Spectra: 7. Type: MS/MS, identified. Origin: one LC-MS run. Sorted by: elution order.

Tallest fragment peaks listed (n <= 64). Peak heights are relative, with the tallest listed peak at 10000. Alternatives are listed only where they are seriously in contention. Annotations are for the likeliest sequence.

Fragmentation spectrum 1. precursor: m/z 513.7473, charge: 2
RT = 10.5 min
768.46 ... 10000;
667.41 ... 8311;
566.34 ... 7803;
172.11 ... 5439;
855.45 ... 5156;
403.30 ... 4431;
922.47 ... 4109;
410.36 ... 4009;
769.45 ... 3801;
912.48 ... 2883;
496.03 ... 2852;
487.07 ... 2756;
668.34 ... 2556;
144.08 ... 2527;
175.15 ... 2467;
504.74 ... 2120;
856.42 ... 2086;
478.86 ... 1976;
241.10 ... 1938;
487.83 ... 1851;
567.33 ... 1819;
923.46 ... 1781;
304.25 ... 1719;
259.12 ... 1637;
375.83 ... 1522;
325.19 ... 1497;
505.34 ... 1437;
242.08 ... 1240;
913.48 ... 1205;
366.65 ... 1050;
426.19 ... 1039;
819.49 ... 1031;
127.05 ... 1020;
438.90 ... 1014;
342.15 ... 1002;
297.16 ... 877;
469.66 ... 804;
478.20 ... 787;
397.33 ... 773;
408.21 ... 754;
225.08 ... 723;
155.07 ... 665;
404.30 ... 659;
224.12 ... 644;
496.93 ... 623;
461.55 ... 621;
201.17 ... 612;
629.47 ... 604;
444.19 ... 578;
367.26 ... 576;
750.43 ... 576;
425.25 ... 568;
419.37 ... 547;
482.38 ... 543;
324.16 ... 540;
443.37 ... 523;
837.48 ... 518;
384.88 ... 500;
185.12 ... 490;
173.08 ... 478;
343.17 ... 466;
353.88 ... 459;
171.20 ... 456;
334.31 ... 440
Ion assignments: y6 (768.46), y5 (667.41), y4 (566.34), b2 (172.11), y7 (855.45), y3 (403.30), y6 iso1 (769.45), y8 (912.48), y5 iso1 (668.34), a2 (144.08), y1 (175.15), precursor-18^2 (504.74), y7 iso1 (856.42), b3-18 (241.10), y4 iso1 (567.33), y2 (304.25), b3 (259.12), y8 iso1 (913.48), b4-18 (342.15), b2-17 (155.07), y3 iso1 (404.30), b5-17 (444.19), y6-18 (750.43), b5-18 (443.37), y7-18 (837.48), y6^2 (384.88), y5^2 (334.31)
Candidate: NGSTTYVER
Probability: 99%
Other candidates: -
Chemical formula: C42H67N13O17; Error: +2.2 ppm; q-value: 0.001; Species: Ruminiclostridium cellulolyticum; Residues the ladder does not order: none

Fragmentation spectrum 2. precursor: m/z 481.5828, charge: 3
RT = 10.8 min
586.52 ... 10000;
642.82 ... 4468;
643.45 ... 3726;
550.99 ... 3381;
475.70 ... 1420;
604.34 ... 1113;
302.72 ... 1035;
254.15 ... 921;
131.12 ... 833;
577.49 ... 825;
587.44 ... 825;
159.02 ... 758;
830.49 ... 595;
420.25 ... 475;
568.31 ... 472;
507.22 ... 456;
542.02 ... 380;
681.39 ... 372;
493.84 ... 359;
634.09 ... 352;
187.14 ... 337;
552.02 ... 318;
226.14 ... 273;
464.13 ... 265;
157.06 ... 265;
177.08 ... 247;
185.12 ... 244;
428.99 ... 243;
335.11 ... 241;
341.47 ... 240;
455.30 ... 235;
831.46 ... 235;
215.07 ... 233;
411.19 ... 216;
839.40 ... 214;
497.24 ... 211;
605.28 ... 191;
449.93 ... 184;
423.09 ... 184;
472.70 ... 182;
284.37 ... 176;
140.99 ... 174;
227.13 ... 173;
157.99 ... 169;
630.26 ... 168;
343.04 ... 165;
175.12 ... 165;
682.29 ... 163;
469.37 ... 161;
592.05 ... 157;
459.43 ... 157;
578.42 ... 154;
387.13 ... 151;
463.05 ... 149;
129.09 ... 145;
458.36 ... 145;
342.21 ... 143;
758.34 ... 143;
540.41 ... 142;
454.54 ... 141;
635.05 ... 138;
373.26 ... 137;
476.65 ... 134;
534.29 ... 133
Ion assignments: y11^2 (586.52), y12^2 (642.82), y10^2 (550.99), precursor-18^3 (475.70), y6 (604.34), y6^2 (302.72), b3-18 or y5^2 (254.15), a2 (131.12), y11-18^2 (577.49), b2 (159.02), y8 (830.49), y5 (507.22), y9^2 (493.84), y1-18 (157.06), y8 iso1 (831.46), y2-17 (215.07), b8 (839.40), y6 iso1 (605.28)
Candidate: GTLANRPEPSTSGR
Probability: 99%
Other candidates: -
Chemical formula: C58H99N21O22; Error: -0.5 ppm; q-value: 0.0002; Species: Ruminiclostridium cellulolyticum; Residues the ladder does not order: G1-T2, P7-E8, S10-R14

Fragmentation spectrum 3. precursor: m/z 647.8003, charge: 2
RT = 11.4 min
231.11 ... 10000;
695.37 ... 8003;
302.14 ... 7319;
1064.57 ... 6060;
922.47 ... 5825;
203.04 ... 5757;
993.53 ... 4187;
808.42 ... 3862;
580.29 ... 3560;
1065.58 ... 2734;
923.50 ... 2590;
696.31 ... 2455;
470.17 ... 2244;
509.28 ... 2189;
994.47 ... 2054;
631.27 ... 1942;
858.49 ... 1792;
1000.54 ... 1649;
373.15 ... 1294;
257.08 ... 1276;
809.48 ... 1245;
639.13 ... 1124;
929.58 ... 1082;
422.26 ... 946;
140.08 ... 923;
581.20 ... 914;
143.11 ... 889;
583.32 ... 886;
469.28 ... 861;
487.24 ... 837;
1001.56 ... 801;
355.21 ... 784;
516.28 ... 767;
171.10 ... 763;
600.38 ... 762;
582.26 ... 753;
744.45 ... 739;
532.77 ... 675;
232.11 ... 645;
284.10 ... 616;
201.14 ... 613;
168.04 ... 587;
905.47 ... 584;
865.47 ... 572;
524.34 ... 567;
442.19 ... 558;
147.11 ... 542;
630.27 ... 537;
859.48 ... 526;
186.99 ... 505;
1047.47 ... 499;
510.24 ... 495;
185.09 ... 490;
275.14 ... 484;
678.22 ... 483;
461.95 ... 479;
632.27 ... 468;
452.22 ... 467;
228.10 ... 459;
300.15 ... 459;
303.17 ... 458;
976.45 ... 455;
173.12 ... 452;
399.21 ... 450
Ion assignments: b2 (231.11), y6 (695.37), b3 (302.14), y10 (1064.57), y8 (922.47), a2 (203.04), y9 (993.53), y7 (808.42), y5 (580.29), y10 iso1 (1065.58), y8 iso1 (923.50), y6 iso1 (696.31), b5-17 (470.17), y4 (509.28), y9 iso1 (994.47), b4 (373.15), y7 iso1 (809.48), precursor-18^2 (639.13), y3 (422.26), y5 iso1 (581.20), b6-17 (583.32), b5-18 (469.28), b5 (487.24), b4-18 (355.21), b6 (600.38), y10^2 (532.77), b3-18 (284.10), y8-17 (905.47), y1 (147.11), y10-17 (1047.47), y4 iso1 (510.24), y2 (275.14), y6-17 (678.22), y8^2 (461.95), y9-17 (976.45)
Candidate: TEAANLDASM[Oxidation]QK
Probability: 99%
Other candidates: -
Chemical formula: C51H87N15O22S; Error: -0.8 ppm; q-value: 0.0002; Species: Nitratidesulfovibrio vulgaris; Residues the ladder does not order: T1-E2

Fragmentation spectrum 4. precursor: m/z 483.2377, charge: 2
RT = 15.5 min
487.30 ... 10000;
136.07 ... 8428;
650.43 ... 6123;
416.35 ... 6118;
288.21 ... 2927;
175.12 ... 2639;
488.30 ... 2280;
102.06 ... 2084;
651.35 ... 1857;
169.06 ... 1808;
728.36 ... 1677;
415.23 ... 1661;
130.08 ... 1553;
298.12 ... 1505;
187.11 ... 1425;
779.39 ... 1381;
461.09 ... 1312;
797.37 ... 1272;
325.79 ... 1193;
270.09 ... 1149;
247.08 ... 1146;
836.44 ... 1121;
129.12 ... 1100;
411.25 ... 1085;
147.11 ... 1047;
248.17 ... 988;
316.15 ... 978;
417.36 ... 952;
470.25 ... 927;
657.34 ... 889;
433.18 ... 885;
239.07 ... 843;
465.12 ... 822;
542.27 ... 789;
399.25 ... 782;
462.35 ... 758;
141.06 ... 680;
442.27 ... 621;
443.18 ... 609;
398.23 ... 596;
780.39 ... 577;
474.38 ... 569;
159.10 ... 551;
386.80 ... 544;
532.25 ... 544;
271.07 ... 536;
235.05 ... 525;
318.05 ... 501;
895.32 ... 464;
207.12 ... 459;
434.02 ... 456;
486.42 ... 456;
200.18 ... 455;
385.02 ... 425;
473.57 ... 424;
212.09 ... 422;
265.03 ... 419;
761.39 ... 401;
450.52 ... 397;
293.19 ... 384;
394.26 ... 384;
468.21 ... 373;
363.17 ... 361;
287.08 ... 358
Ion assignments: y4 (487.30), immonium Y (136.07), y5 (650.43), y3 (416.35), y2 (288.21), y1 (175.12), y4 iso1 (488.30), a1 (102.06), y5 iso1 (651.35), b2-18 (169.06), b3-18 (298.12), b2 (187.11), y6 (779.39), b4-18 (461.09), y5^2 (325.79), y7 (836.44), b3 (316.15), y3 iso1 (417.36), y4-17 (470.25), y3-17 (399.25), y3-18 (398.23), y6 iso1 (780.39), precursor-18^2 (474.38), a2 (159.10), b5-18 (532.25), y6-18 (761.39)
Candidate: EGEYAQIR
Probability: 99%
Other candidates: -
Chemical formula: C41H64N12O15; Error: -0.6 ppm; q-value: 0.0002; Species: Ruminiclostridium cellulolyticum; Residues the ladder does not order: none

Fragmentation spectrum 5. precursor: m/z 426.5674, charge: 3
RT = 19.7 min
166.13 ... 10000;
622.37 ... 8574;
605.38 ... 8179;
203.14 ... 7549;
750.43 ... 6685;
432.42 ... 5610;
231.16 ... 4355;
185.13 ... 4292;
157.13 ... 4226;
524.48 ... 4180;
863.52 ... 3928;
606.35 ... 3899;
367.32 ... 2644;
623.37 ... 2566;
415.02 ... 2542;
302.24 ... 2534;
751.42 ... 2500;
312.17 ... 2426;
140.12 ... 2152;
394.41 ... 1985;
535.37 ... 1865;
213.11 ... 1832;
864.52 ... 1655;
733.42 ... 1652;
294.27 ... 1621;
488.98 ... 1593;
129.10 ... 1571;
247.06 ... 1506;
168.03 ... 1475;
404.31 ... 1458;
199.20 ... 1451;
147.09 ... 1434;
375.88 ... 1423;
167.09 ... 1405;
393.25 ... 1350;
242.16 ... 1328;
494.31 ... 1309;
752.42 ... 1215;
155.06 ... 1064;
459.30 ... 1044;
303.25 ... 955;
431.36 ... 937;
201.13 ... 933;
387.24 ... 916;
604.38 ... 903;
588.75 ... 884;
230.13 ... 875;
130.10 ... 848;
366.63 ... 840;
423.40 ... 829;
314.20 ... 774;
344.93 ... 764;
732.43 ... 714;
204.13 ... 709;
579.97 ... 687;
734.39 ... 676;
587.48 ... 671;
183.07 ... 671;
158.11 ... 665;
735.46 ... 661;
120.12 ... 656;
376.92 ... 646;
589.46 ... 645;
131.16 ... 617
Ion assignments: y5 (622.37), a2 (203.14), y6 (750.43), y7^2 (432.42), b2 (231.16), y9^2 (524.48), y7 (863.52), y5 iso1 (623.37), b3 (302.24), y6 iso1 (751.42), y5^2 (312.17), y4 (535.37), b2-18 (213.11), y7 iso1 (864.52), y6-17 (733.42), y8^2 (488.98), y1-18 (129.10), y3 (404.31), y1 (147.09), y6^2 (375.88), y10^3 (393.25), y2 (303.25), y5-18 (604.38), y10^2 (588.75), y7-18^2 (423.40), y6-18 (732.43), y10-18^2 (579.97), y6-17 iso1 (734.39)
Candidate: TEAIIQSMTRK
Probability: 99%
Other candidates: -
Chemical formula: C53H96N16O18S; Error: -0.4 ppm; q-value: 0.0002; Species: Ruminiclostridium cellulolyticum; Residues the ladder does not order: none

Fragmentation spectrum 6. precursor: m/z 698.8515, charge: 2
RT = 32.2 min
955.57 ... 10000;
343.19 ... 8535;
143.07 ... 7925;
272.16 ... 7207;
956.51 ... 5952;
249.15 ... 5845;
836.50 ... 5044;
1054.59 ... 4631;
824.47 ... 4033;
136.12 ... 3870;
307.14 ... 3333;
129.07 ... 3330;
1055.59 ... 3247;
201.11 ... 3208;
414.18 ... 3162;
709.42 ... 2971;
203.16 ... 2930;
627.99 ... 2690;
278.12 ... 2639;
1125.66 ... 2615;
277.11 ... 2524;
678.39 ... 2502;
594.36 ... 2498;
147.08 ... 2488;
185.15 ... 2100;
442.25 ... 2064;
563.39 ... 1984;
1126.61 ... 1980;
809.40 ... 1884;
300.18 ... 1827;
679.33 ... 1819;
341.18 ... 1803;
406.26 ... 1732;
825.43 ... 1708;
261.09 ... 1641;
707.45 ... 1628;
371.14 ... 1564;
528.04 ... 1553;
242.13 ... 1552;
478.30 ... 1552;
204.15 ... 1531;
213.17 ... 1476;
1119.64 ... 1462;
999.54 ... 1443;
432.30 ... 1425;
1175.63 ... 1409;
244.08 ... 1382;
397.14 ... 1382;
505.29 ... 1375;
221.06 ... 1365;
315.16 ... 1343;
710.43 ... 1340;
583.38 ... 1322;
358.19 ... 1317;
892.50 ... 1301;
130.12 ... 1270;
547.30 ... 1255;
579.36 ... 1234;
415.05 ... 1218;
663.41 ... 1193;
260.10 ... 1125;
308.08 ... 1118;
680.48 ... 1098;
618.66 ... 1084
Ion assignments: y8 (955.57), b4 (343.19), b2 (143.07), b3 (272.16), y8 iso1 (956.51), y9 (1054.59), y7 (824.47), y1-18 (129.07), y9 iso1 (1055.59), y6 (709.42), y11^2 (627.99), y2 (278.12), y10 (1125.66), y1 (147.08), b5 (442.25), y10^2 (563.39), y10 iso1 (1126.61), y7 iso1 (825.43), y9^2 (528.04), y8^2 (478.30), b11 (1119.64), a3 (244.08), y4 (505.29), a4 (315.16), y6 iso1 (710.43), b9 (892.50), y12^2 (663.41), y2-18 (260.10)
Candidate: AAEAVMDGFKVMK
Probability: 99%
Other candidates: -
Chemical formula: C61H101N15O18S2; Error: -0.4 ppm; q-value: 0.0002; Species: Ruminiclostridium cellulolyticum; Residues the ladder does not order: G8-F9, K10-V11

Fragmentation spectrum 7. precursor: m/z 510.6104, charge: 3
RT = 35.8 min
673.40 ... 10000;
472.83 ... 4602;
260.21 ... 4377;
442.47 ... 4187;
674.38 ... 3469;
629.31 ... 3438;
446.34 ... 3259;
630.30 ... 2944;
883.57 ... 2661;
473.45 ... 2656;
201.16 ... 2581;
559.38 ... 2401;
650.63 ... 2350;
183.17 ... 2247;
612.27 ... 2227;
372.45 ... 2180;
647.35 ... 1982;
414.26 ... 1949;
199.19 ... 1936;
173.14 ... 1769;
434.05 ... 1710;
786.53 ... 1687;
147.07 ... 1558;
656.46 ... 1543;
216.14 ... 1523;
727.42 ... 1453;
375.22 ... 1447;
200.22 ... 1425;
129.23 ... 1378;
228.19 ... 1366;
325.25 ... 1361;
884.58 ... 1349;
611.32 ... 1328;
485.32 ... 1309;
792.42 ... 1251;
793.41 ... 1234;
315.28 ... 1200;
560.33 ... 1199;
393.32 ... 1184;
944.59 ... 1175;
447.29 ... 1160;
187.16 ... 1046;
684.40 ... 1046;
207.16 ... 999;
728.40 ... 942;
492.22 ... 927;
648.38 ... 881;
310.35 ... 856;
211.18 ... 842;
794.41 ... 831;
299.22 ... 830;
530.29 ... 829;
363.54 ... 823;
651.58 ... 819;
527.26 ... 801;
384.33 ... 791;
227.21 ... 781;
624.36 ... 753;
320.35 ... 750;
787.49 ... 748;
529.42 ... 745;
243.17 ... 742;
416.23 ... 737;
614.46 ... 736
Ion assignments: y6 (673.40), y2 (260.21), y8^2 (442.47), y6 iso1 (674.38), b7-18 (629.31), y4 (446.34), y8 (883.57), b2 (201.16), y5 (559.38), b2-18 (183.17), b7 (647.35), a2 (173.14), y7 (786.53), y1 (147.07), y3 (375.22), y8 iso1 (884.58), b3 or b7-18^2 (315.28), y4 iso1 (447.29), b7 iso1 (648.38), y7 iso1 (787.49), y2-17 (243.17), b4 (416.23)
Candidate: VTNTSGSPINLADLK
Probability: 99%
Other candidates: -
Chemical formula: C65H112N18O24; Error: -0.2 ppm; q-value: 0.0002; Species: Ruminiclostridium cellulolyticum; Residues the ladder does not order: V1-T2, N3-T4, S5-S7

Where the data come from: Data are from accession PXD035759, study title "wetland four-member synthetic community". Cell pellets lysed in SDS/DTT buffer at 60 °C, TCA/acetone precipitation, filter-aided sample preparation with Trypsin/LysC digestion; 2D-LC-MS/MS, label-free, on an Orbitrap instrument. Sample details: organism: Ruminiclostridium cellulolyticum + Desulfovibrio vulgaris + Methanospirillum hungatei + Methanosaeta concilii; strain: H10 + Hildenborough + JF-1 + GP6; material: cells (quad-culture cell pellet); medium: modified VM medium with 10 g/L cellulose. Digestion: trypsin. Mass spectrometer: LTQ Orbitrap Elite. Fragmentation method: HCD. The fragment scans are low resolution (about ±0.5 m/z).